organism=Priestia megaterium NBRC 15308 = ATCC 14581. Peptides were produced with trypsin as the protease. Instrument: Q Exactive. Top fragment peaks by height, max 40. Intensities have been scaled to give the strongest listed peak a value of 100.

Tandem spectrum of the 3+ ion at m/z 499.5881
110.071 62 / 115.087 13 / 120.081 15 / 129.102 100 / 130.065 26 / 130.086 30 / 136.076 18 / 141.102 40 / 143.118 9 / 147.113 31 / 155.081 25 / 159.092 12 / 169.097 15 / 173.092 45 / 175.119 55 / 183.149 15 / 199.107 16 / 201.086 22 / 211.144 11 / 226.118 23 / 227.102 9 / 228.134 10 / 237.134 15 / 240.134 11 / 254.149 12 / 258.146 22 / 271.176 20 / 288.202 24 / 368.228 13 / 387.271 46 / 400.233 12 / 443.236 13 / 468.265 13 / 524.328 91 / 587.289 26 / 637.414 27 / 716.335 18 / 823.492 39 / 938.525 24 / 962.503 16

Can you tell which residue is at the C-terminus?
Arginine, R.

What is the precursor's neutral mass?
1495.742 Da [(m/z − 1.00728) × 3].

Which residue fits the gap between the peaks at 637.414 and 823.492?
The gap is 186.078, which matches tryptophan (W), residue mass 186.079.

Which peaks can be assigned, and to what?
175.119 y1 +R | 288.202 y2 +L | 387.271 y3 +V | 524.328 y4 +H | 637.414 y5 +L | 823.492 y6 +W | 938.525 y7 +D | 201.086 b2 +AE | 271.176 y2-17 | 173.092 a2 | 237.134 int(HV) | 110.071 immonium H | 159.092 immonium W

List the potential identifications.
AEDDKDWLHVLR
Certainty: 0.99

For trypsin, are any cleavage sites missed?
No cut occurred after K5, so the count is 1.

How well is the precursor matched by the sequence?
+0.4 ppm, based on a calculated m/z of 499.5879.

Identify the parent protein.
2-oxoglutarate dehydrogenase E1 component (sucA, A0A0B6AC52), residues 844 to 855.